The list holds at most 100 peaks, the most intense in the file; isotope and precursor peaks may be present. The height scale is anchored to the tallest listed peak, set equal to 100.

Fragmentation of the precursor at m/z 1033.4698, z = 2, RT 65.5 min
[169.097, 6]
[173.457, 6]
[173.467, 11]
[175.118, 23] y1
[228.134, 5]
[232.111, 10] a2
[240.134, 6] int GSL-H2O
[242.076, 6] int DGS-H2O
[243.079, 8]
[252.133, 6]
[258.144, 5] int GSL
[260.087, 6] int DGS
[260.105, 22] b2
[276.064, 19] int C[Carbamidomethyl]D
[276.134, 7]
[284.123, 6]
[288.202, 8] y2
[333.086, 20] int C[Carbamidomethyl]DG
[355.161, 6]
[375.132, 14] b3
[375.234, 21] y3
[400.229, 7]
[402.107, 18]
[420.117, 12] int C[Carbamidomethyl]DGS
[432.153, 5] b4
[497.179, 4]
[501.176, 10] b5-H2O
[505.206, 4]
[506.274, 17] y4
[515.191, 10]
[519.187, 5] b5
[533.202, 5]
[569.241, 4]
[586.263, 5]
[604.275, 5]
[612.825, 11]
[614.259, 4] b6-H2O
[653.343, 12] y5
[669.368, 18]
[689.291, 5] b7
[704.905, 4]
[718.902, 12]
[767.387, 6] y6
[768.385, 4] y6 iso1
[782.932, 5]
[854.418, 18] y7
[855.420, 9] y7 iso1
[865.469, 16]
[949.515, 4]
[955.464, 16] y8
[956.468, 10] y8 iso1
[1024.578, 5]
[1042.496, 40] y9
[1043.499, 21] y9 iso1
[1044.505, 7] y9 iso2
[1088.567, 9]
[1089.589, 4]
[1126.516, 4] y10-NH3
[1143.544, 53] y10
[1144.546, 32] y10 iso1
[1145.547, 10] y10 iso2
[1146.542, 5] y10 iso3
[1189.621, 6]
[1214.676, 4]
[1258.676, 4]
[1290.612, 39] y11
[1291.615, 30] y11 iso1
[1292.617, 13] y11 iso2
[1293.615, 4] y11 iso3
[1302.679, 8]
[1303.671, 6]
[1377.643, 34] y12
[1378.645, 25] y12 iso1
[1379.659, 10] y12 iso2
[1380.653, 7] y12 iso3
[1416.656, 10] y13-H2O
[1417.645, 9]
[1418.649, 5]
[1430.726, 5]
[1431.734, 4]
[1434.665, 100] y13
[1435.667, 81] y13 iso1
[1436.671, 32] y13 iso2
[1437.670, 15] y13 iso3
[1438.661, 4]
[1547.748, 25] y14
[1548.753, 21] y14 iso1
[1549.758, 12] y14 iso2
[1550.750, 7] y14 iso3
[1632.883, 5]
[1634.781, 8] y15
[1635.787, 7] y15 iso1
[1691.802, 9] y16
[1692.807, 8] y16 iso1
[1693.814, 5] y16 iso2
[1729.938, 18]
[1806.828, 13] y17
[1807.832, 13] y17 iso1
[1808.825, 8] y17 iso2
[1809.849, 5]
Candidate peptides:
* VC[Carbamidomethyl]DGSLGSFTSTSNFMSIR (99%)
Modifications: carbamidomethylation on C2
Formula: C86H136N24O31S2
Monoisotopic mass: 2064.9245 Da
Cleavages seen: 17 of 18
Measured neutral mass: 2064.925 Da
Order not shown by the fragments: V1-C2

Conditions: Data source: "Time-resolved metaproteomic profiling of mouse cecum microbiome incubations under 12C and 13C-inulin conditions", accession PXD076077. Proteolysis was carried out with trypsin. Spectra from Orbitrap Fusion, fragmentation method HCD.